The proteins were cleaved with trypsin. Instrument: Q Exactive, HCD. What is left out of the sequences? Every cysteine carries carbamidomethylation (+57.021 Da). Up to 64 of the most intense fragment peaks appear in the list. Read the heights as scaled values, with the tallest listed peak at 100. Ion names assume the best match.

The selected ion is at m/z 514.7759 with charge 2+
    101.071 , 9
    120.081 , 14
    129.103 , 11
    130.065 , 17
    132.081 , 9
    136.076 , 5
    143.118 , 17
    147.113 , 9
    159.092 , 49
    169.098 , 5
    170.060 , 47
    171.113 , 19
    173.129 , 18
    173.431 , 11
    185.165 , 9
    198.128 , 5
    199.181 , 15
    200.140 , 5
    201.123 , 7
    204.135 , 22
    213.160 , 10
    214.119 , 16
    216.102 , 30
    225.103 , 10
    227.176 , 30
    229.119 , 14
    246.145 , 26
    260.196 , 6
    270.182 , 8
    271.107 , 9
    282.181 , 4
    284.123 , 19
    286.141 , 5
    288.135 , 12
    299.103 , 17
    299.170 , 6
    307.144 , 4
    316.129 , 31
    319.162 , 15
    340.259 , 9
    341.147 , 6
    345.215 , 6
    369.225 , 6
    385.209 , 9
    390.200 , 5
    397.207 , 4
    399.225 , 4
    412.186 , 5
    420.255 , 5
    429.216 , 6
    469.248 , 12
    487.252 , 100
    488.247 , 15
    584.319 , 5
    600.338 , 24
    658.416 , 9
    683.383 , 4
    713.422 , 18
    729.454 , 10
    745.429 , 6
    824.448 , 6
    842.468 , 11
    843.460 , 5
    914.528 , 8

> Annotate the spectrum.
{"y1-H2O": 129.10, "y1": 147.11, "imm(W)": 159.09, "y2": 204.14, "internal LPA": 282.18, "internal PAD": 284.12, "a2": 288.14, "b2": 316.13, "y3": 319.16, "internal PADG": 341.15, "y4": 390.20, "internal LPAD": 397.21, "b3": 429.22, "y5": 487.25, "y6": 600.34, "y7": 713.42, "y8-H2O": 824.45, "y8": 842.47}

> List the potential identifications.
WEILPADGK, secure

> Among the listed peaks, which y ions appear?
y1, y2, y3, y4, y5, y6, y7 and y8.